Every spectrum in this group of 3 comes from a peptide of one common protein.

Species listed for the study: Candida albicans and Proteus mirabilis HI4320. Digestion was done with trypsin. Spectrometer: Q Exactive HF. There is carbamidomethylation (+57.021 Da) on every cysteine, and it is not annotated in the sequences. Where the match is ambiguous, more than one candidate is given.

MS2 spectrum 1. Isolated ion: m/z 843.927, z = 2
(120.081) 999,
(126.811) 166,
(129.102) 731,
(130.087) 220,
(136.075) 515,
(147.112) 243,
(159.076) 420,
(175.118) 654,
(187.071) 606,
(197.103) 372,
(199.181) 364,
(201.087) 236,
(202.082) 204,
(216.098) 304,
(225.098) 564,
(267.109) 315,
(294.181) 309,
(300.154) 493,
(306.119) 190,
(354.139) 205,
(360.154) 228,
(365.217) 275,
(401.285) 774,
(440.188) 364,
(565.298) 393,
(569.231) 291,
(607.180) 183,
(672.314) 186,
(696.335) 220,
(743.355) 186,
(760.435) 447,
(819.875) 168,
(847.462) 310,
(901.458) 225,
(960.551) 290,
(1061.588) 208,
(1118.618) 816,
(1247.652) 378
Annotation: 120.08: imm. F | 159.08: int GT | 175.12: y1+ | 197.10: int SH-CO | 216.10: b2+ | 225.10: int SH | 267.11: int HE | 354.14: int SHE | 360.15: int PFD | 401.29: y3+ | 440.19: b4+ | 569.23: b5+ | 760.44: y6+ | 847.46: y7+ | 960.55: y8+ | 1061.59: y9+ | 1118.62: y10+ | 1247.65: y11+
Likeliest peptide: SQSHEGTISPFDILR
Est. probability: 0.99
Another precursor seems to contribute: DAIASVNNKEEAGFSNNAMAEAFK/3 at m/z 843.40, with 147.11: y1+ | 187.07: b2+ | 294.18: y2+ | 300.15: b3+ | 365.22: y3+ | 565.30: y5+ | 696.34: y6+

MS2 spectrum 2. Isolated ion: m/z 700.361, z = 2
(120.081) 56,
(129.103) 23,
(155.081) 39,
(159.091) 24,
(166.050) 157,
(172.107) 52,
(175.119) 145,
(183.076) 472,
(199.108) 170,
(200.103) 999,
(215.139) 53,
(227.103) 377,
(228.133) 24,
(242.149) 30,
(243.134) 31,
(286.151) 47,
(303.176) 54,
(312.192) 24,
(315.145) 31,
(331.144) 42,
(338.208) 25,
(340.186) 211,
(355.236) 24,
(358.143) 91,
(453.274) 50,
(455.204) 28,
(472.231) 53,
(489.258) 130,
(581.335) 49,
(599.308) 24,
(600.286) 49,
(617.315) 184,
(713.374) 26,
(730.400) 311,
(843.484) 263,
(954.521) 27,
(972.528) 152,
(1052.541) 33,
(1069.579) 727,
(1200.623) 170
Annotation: 159.09: imm. W | 172.11: a2+ | 175.12: y1+ | 183.08: b2-NH3+ | 199.11: int PE-CO | 200.10: b2+ | 215.14: int EI-CO | 227.10: int PE | 242.15: int LQ | 243.13: int EI | 286.15: y2-NH3+ | 303.18: y2+ | 315.15: int QW | 331.14: b3+ | 340.19: int PEI | 355.24: int ILQ | 358.14: int MPE | 453.27: int PEIL | 472.23: y3-NH3+ | 489.26: y3+ | 599.31: y4-H2O+ | 600.29: y4-NH3+ | 617.32: y4+ | 713.37: y5-NH3+ | 730.40: y5+ | 843.48: y6+ | 954.52: y7-H2O+ | 972.53: y7+ | 1069.58: y8+ | 1200.62: y9+
Likeliest peptide: AQMPEILQWQR
Est. probability: 0.99

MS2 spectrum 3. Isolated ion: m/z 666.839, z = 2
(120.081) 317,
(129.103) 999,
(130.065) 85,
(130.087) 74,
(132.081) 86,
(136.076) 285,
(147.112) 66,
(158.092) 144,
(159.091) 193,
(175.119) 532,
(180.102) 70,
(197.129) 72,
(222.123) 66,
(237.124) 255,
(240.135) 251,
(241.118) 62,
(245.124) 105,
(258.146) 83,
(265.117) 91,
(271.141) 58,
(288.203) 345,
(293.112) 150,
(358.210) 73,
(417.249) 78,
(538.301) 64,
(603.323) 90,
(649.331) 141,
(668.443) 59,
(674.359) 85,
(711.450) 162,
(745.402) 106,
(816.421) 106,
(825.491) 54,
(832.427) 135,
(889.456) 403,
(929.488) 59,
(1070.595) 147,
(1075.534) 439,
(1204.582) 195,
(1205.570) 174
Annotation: 158.09: y1-NH3+ | 159.09: imm. W | 175.12: y1+ | 240.14: b2-H2O+ | 241.12: b2-NH3+ | 258.15: b2+ | 288.20: y2+ | 417.25: y3+ | 603.32: y4+ | 674.36: y5+ | 745.40: y6+ | 832.43: y7+ | 889.46: y8+ | 1075.53: y9+ | 1204.58: y10+
Likeliest peptide: KEWGSAAWELR
Est. probability: 0.99

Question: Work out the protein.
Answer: YicC family protein (PMI3150, B4F0W2, Proteus mirabilis).

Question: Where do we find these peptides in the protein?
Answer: KEWGSAAWELR (15-25), SQSHEGTISPFDILR (97-111), AQMPEILQWQR (172-182).

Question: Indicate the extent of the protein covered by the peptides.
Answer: Of 287 residues, they cover 37 (13%).